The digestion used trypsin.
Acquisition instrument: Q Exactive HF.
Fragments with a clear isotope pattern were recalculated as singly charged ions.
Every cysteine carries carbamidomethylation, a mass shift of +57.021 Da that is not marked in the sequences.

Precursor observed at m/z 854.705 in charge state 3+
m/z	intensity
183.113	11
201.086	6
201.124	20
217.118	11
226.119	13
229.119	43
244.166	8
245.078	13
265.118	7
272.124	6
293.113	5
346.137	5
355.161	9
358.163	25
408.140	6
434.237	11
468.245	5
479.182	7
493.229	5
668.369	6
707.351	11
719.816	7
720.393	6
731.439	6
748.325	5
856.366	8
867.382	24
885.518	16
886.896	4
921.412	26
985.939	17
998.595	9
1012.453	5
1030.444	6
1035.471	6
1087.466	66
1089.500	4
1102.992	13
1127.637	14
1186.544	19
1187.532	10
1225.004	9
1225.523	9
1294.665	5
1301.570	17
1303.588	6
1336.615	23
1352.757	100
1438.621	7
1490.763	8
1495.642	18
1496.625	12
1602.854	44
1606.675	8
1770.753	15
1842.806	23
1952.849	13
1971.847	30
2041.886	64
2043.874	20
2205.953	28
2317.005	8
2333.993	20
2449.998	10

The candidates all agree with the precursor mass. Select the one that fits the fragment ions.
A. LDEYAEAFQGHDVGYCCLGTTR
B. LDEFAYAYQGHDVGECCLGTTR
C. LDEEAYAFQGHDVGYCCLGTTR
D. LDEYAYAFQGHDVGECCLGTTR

(A)
Compare the matched b and y ions: 20 for A, 8 for B, 18 for C and 10 for D.

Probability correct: 99%
Fragment matches:
201.086,int AE
201.124,a2
229.119,b2
245.078,int DE
265.118,int EY-CO
272.124,int AEA
293.113,int EY
358.163,b3
408.140,int DEY
434.237,y4
479.182,int DEYA
707.351,y6
719.816,y12^2
748.325,y13^2
867.382,y7
921.412,y16^2
985.939,y17^2
1030.444,y8
1087.466,y9
1102.992,y19^2
1186.544,y10
1225.004,y21^2
1301.570,y11
1438.621,y12
1495.642,y13
1606.675,y14-NH3
1770.753,y15
1952.849,y17-H2O
2041.886,y18
2333.993,y20